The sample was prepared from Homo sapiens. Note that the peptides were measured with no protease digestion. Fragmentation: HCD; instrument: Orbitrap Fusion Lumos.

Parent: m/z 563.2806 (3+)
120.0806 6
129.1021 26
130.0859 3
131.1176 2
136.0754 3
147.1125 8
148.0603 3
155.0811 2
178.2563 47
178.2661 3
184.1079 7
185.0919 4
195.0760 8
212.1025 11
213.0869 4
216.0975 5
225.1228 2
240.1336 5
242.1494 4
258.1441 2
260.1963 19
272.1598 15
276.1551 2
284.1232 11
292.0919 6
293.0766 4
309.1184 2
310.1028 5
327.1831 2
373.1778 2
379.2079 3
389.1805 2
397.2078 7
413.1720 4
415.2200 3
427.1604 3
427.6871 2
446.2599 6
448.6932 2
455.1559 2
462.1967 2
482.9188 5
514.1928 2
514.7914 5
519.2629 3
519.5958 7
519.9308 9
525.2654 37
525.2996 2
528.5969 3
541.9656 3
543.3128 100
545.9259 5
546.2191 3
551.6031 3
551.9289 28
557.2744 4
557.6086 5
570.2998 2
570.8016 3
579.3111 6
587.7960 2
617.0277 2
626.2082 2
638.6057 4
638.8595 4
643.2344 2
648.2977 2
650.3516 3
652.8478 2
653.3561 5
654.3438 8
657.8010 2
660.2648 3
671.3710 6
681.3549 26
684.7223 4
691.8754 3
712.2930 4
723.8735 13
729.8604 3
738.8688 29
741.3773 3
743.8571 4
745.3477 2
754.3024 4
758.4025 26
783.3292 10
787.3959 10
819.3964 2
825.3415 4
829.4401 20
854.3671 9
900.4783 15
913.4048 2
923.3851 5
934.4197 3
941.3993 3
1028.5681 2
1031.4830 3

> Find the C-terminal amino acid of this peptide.
K = lysine.

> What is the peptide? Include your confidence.
NPDGFEKAASQPGELK
Probability correct: 99%

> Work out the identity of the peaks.
147.1125 y1+ +K
260.1963 y2+ +L
446.2599 y4+ +GE
543.3128 y5+ +P
272.1598 y5++
671.3710 y6+ +Q
758.4025 y7+ +S
829.4401 y8+ +A
415.2200 y8++
900.4783 y9+ +A
1028.5681 y10+ +K
514.7914 y10++
579.3111 y11++ +E
652.8478 y12++ +F
681.3549 y13++ +G
738.8688 y14++ +D
787.3959 y15++ +P
525.2654 y15+++
212.1025 b2+ +NP
660.2648 b6+
129.1021 y1-H2O+
130.0859 y1-NH3+
525.2996 y5-H2O+
653.3561 y6-H2O+
654.3438 y6-NH3+
327.1831 y6-H2O++
741.3773 y7-NH3+
570.2998 y11-H2O++
570.8016 y11-NH3++
729.8604 y14-H2O++
195.0760 b2-NH3+
309.1184 b3-H2O+
310.1028 b3-NH3+
514.1928 b5-NH3+
643.2344 b6-NH3+
913.4048 b9-NH3+
184.1079 a2+
557.2744 prec-H2O+++
557.6086 prec-NH3+++
155.0811 int. PG
185.0919 int. PD-CO
213.0869 int. PD
216.0975 int. SQ
240.1336 int. EK-H2O
258.1441 int. EK
284.1232 int. PGE
397.2078 int. PGEL
546.2191 int. PDGFE
120.0806 imm. F